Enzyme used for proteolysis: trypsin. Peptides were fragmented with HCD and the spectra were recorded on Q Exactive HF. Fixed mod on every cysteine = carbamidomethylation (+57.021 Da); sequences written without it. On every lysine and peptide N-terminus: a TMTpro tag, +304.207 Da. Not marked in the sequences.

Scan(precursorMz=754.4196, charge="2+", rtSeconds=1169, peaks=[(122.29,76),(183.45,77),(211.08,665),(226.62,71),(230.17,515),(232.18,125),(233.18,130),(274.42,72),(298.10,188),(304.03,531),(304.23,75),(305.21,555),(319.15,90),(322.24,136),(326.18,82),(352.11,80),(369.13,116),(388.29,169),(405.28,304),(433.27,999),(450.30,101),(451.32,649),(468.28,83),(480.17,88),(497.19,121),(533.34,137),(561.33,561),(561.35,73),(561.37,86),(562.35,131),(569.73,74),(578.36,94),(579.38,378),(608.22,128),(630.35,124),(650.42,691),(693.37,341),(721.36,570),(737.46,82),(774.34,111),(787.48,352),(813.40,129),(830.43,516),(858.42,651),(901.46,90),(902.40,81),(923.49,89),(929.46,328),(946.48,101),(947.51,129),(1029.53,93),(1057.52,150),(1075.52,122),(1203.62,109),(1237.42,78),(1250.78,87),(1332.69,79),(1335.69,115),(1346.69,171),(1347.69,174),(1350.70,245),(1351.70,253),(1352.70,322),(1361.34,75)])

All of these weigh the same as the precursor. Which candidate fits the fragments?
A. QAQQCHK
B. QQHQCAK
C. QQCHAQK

Option C: QQCHAQK.

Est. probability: 0.99
Matched peaks: {"internal-CH": 298.10, "cleaved tag": 305.21, "internal-CHA": 369.13, "a1": 405.28, "b1": 433.27, "y1": 451.32, "internal-QCHA": 497.19, "a2": 533.34, "b2": 561.33, "y2-H2O": 561.37, "y2-NH3": 562.35, "y2": 579.38, "y3": 650.42, "a3": 693.37, "b3": 721.36, "y4": 787.48, "a4": 830.43, "b4": 858.42, "a5": 901.46, "b5": 929.46, "y5": 947.51, "a6": 1029.53, "b6": 1057.52}